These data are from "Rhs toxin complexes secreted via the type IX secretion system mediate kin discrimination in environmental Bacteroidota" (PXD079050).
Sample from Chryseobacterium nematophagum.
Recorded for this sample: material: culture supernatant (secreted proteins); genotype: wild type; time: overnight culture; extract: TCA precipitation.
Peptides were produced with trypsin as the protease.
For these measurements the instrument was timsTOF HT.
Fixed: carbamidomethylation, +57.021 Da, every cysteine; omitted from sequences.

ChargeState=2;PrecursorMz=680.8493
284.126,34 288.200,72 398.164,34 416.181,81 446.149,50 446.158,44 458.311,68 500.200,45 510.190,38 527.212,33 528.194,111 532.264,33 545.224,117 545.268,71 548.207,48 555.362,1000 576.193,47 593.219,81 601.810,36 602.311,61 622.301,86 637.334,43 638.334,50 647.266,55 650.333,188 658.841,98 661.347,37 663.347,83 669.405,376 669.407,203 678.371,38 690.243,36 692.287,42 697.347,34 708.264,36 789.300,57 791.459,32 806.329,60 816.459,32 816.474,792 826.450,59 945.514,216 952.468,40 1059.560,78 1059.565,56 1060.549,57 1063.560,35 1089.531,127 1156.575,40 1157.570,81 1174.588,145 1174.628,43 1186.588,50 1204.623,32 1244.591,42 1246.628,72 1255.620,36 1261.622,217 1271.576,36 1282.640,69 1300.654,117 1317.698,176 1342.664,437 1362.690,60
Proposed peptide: VSDNEFNPGLIR (99%)
Modifications: none; Chemical formula: C59H93N17O20; Monoisotopic mass: 1359.6783 Da; Error: +4.2 ppm; Share of listed intensity explained: 57%; Backbone bonds with an ion: 10 of 11; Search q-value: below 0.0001; Precursor neutral mass: 1359.684 Da; Stretches of unproven order: G9-L10
Fragment annotation: 555.362 = y5+, 816.474 = y7+, 669.405 = y6+, 1261.622 = y11+, 945.514 = y8+, 1174.588 = y10+, 545.224 = b5+, 528.194 = b5-NH3+, 622.301 = y11-H2O++, 416.181 = b4+, 1157.570 = y10-NH3+, 1059.560 = y9+, 288.200 = y2+, 458.311 = y4+, 806.329 = b7+, 789.300 = b7-NH3+, 1186.588 = b11+, 446.149 = internal SDNE, 1244.591 = y11-NH3+, 692.287 = b6+, 1156.575 = y10-H2O+, 284.126 = b3-H2O+, 398.164 = b4-H2O+, 527.212 = b5-H2O+